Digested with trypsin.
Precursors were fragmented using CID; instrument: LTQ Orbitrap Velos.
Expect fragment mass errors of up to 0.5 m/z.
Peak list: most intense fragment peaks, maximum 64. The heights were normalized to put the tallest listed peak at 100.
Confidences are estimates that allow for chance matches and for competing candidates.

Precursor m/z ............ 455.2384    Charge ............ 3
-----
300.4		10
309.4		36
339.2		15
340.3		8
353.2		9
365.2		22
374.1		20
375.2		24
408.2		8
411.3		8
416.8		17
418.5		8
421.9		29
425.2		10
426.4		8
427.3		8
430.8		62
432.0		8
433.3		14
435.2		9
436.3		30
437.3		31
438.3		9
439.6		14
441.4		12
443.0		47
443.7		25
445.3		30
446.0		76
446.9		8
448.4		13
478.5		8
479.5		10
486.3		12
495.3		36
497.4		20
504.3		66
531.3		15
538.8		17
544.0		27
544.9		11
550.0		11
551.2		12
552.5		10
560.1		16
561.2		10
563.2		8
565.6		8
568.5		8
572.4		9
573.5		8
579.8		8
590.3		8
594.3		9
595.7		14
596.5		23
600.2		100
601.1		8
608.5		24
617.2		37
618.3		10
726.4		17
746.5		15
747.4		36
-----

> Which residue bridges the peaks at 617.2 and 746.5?
The interval measures 129.3 and matches glutamate (E), residue mass 129.0.

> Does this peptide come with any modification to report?
Yes: oxidation on M3.

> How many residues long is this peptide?
Number of residues: 11.

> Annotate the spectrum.
375.2 [y3], 504.3 [y4], 617.2 [y5], 309.4 [y5++], 746.5 [y6], 531.3 [b4], 747.4 [b6], 430.8 [b7++], 495.3 [b8++], 538.8 [b9++], 408.2 [y7-H2O++], 374.1 [b6++ or y6++]

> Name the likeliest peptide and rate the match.
RQM[Oxidation]VSELESLR
Confidence: secure

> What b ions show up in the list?
b4, b6, b7, b8 and b9.

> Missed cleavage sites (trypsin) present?
1, on the C-terminal side of R1.